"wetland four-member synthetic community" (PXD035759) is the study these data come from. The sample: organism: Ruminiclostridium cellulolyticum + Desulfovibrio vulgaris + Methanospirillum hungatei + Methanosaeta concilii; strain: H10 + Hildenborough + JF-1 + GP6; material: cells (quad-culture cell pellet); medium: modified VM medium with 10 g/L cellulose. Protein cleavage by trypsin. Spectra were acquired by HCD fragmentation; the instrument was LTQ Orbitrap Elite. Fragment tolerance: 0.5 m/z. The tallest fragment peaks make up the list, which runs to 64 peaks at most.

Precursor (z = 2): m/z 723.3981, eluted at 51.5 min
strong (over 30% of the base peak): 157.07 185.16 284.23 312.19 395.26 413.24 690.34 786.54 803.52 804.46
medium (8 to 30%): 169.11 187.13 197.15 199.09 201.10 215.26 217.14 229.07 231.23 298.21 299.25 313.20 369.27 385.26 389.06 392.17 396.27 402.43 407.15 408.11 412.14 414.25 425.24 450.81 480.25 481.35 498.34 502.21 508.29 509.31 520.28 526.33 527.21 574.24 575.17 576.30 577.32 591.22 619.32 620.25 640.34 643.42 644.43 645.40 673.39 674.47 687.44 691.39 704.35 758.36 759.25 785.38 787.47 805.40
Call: AIVEYNLPVDTIV, almost certain
PTMs: none
Chemical formula: C67H108N14O21
Theoretical neutral mass: 1444.7813 Da
Taxon: Ruminiclostridium cellulolyticum
Observed mass: 1444.782 Da
Stretches of unproven order: A1-I2, P8-T11, I12-V13
Marked peaks:
b7 803.52
b4 413.24
b2 185.16
b4-H2O 395.26
a2 157.07
b7+i 804.46
b6 690.34
b3 284.23
y6 643.42
y2 231.23
b6-NH3 673.39
a4 385.26
b4-H2O+i 396.27
b6+i 691.39
b4+i 414.25
y6+i 644.43
b5 576.30